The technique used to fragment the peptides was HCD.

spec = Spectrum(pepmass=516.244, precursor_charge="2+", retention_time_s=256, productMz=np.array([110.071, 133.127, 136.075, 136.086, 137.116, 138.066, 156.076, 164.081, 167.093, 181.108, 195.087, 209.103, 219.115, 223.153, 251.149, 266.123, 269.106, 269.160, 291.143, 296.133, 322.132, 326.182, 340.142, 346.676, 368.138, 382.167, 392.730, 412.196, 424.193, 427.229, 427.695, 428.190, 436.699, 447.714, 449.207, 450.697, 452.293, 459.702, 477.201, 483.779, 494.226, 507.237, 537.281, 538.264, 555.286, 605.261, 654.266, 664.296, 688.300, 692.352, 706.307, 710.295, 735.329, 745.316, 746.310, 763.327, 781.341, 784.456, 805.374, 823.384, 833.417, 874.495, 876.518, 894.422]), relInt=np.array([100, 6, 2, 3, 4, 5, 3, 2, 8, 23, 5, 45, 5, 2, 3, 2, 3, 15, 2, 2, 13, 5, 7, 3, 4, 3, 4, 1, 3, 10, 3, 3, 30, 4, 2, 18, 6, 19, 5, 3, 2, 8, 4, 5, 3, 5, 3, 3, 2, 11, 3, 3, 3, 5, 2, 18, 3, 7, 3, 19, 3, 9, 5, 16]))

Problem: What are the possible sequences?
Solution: HAMHQTGHL (confidence 0.99)

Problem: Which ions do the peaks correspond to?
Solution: y2 (269.160); y3 (326.182); y4 (427.229); y5 (555.286); y6 (692.352); y6++ (346.676); y7 (823.384); y7++ (412.196); y8 (894.422); y8++ (447.714); b2 (209.103); b3 (340.142); b4 (477.201); b5 (605.261); b6 (706.307); b7 (763.327); b7++ (382.167); b8++ (450.697); y2-H2O (251.149); y5-H2O (537.281); y5-NH3 (538.264); y7-H2O (805.374); b3-H2O (322.132); b6-H2O (688.300); b7-H2O (745.316); a2 (181.108); a4 (449.207); a7 (735.329); p-H2O++ (507.237); internal GH-CO (167.093); internal GH (195.087); internal HQ (266.123); internal MH (269.106); internal TGH (296.133); internal HQTG (424.193); imm H (110.071)